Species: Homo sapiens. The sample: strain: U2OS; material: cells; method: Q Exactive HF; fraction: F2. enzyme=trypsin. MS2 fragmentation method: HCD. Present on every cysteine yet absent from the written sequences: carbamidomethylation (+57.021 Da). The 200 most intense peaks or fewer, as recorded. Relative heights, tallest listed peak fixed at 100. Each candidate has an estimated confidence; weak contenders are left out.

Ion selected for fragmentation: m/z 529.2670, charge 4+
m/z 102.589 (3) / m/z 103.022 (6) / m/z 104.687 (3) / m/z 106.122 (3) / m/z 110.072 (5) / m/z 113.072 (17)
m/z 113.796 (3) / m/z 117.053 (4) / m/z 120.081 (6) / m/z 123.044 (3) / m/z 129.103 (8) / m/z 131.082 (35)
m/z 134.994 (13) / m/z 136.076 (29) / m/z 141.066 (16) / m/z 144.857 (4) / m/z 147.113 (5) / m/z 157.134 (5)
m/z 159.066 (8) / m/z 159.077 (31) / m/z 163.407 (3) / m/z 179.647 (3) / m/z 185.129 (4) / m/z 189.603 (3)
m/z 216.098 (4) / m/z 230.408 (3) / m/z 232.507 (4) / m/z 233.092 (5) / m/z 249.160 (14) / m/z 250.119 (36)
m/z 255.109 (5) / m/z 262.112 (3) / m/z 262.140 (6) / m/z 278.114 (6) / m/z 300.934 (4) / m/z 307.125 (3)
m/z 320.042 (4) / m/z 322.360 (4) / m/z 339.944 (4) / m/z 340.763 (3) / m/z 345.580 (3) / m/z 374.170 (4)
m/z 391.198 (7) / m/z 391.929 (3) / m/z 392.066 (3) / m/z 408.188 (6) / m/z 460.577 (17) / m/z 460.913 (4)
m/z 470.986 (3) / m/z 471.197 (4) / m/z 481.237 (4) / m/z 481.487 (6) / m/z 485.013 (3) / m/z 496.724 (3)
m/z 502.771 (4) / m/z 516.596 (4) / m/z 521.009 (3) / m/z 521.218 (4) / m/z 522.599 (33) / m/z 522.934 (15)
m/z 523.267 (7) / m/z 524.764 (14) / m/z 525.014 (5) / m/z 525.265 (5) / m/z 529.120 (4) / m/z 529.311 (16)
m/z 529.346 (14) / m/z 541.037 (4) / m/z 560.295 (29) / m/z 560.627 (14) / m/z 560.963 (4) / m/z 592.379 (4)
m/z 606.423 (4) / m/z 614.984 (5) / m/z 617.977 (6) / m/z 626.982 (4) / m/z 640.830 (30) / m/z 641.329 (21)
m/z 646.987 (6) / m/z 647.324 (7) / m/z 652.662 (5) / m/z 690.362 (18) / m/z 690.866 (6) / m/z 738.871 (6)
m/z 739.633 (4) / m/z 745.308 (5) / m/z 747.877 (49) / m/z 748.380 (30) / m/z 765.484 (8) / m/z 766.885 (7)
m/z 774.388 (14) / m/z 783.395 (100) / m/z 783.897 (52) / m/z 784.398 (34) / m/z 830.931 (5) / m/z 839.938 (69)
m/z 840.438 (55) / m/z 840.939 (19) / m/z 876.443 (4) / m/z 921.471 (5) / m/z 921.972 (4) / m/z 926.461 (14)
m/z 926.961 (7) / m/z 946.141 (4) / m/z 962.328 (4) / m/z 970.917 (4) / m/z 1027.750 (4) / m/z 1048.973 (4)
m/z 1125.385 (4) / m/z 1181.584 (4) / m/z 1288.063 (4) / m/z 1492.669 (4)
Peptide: GTNYLADVFEKKDKNEDK
Chance of being right: 99%
Modified residues: none | Molecular formula: C92H144N24O33 | Intensity explained: 72% | Bonds covered: 12 of 17 | From protein: Protein S100-A7 (S100A7, P31151)
Assigned peaks: [(120.081, "Imm-F"), (129.103, "y1-H2O"), (131.082, "a2"), (136.076, "Imm-Y"), (141.066, "b2-H2O"), (147.113, "y1"), (157.134, "internal LA-CO"), (159.077, "b2"), (185.129, "internal LA"), (216.098, "internal TN"), (250.119, "y6+++"), (255.109, "b3-H2O"), (262.140, "y2"), (278.114, "internal NY"), (391.198, "internal NYL"), (460.577, "y11+++"), (460.913, "y11+++ M+1"), (502.771, "y8++"), (522.599, "y13+++"), (522.934, "y13+++ M+1"), (523.267, "y13+++ M+2"), (524.764, "prec-H2O++++"), (525.014, "prec-NH3++++"), (525.265, "prec-NH3++++ M+1"), (560.295, "y14+++"), (560.627, "y14+++ M+1"), (560.963, "y14+++ M+2"), (640.830, "y10++"), (641.329, "y10++ M+1"), (652.662, "y16+++"), (690.362, "y11++"), (690.866, "y11++ M+1"), (738.871, "y12-H2O++"), (747.877, "y12++"), (748.380, "y12++ M+1"), (774.388, "y13-H2O++"), (783.395, "y13++"), (783.897, "y13++ M+1"), (784.398, "y13++ M+2"), (830.931, "y14-H2O++"), (839.938, "y14++"), (840.438, "y14++ M+1"), (840.939, "y14++ M+2"), (876.443, "y7"), (921.471, "y15++"), (921.972, "y15++ M+1")]